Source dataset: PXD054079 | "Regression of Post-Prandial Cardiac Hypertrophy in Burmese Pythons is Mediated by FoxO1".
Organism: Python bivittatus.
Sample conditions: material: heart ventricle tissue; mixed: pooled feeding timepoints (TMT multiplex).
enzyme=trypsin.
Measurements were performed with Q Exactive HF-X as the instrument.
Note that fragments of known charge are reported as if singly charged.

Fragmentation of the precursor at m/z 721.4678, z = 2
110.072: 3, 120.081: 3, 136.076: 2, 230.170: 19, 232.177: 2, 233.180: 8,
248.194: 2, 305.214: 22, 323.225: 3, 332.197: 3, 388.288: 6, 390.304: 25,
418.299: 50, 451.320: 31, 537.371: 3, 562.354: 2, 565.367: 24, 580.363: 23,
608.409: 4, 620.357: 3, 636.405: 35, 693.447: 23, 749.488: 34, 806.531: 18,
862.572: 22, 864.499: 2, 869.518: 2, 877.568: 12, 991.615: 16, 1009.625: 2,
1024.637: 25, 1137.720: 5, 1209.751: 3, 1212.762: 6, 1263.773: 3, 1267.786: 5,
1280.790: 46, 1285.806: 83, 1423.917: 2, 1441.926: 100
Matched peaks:
451.320  y1
580.363  y2
693.447  y3
806.531  y4
877.568  y5
1024.637  y6
418.299  b1
565.367  b2
636.405  b3
749.488  b4
862.572  b5
991.615  b6
562.354  y2-H2O
390.304  a1
537.371  a2
608.409  a3
1441.926  precursor
332.197  FAL internal
120.081  Imm-F
305.214  whole tag
Proposed peptide: [+304.2071]-IFALLEK[+304.2071]
Probability: 99%
Other candidates: none found
PTMs: a TMTpro tag on the N-terminus and a TMTpro tag on K7
Molecular formula: C57[13C]14H118N10[15N]4O16
Mass error: +0.6 ppm
Explained intensity: 70%
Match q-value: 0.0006
From protein: Cytochrome P450 2J6-like isoform X1 (LOC103064814, A0A9F2RF71)
Taxon: Python bivittatus
Precursor neutral mass: 1440.921 Da
Order taken from the database: none